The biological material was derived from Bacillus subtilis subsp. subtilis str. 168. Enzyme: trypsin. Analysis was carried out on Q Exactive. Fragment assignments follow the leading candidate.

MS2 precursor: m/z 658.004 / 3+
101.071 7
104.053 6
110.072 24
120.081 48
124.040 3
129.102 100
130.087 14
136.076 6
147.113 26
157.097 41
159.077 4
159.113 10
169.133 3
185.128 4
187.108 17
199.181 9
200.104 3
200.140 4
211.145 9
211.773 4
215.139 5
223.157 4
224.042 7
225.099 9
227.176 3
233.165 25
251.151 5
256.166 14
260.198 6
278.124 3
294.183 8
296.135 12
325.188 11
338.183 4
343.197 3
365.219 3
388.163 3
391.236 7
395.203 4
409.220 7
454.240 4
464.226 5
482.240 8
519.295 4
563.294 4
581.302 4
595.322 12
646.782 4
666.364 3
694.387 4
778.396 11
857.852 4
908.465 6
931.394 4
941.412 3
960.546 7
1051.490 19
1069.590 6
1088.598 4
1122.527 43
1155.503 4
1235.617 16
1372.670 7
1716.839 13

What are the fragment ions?
147.113	y1 +K
260.198	y2 +I
391.236	y3 +M
519.295	y4 +Q
778.396	y6 +MQ
1051.490	y9 +GTD
1122.527	y10 +A
1235.617	y11 +I
1372.670	y12 +H
1716.839	y16
908.465	y17(2+) +V
157.097	b2 +GV
256.166	b3 +V
343.197	b4 +S
130.087	y1-17
325.188	b4-18
129.102	a2
159.077	int(AS)
159.113	int(VS-28)
185.128	int(IA)
187.108	int(VS)
223.157	int(HI-28)
225.099	int(SH)
251.151	int(HI)
278.124	int(ASH-18)
296.135	int(ASH)
338.183	int(SHI)
388.163	int(MQQ)
395.203	int(VASH)
409.220	int(ASHI)
101.071	imm Q
104.053	imm M
110.072	imm H

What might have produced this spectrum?
GVVSVASHIAGTDMQQMIK, probability 0.99